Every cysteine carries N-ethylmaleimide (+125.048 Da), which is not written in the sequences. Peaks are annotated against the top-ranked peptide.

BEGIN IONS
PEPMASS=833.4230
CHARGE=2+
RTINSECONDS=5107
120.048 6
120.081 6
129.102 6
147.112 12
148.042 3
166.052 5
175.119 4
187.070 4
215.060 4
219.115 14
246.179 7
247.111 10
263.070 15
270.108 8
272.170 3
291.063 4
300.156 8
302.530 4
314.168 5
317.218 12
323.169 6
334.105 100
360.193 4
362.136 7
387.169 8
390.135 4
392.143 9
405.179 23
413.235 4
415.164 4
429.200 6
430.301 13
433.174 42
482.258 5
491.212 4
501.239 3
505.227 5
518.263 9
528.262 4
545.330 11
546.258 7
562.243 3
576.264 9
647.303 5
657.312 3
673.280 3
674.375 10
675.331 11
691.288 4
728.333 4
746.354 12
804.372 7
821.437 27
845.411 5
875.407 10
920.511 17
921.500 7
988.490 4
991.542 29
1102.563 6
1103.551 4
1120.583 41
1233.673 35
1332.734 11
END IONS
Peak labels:
334.105 → b3
433.174 → b4
1120.583 → y10
1233.673 → y11
991.542 → y9
821.437 → y7
405.179 → a4
920.511 → y8
263.070 → internal DM[Oxidation]
219.115 → internal M[Oxidation]V-CO
430.301 → y4
317.218 → y3
147.112 → y1
545.330 → y5
1332.734 → y12
247.111 → internal M[Oxidation]V
674.375 → y6
518.263 → a5
392.143 → internal FED
300.156 → internal EAV
270.108 → b3-CH4SO
546.258 → b5
362.136 → internal DM[Oxidation]V
246.179 → y2
129.102 → y1-H2O
120.081 → imm(F)
429.200 → internal EDLA
482.258 → b5-CH4SO
505.227 → internal FEDL
845.411 → b8
314.168 → internal IEA
187.070 → b2
415.164 → b4-H2O
360.193 → internal M[Oxidation]VI
413.235 → internal VIEA
1103.551 → y10-NH3
491.212 → internal VFED
Candidate peptides: {"ADM[Oxidation]VIEAVFEDLAVK": "almost certain"}
Chemical formula: C74H120N16O25S | Calculated monoisotopic mass: 1664.8331 Da | Error: -1.0 ppm | Matched intensity: 79% | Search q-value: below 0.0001 | Precursor neutral mass: 1664.831 Da | Stretches of unproven order: A1-D2

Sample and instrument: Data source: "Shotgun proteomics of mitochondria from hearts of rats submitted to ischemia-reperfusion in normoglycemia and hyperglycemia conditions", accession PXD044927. Sample from Rattus norvegicus. Conditions of this sample: material: cardiac mitochondria; treatment: ex vivo ischemia-reperfusion; medium: hyperglycemic Krebs-Henseleit buffer. The protease used was trypsin. The mass spectrometer used for acquisition was Q Exactive HF.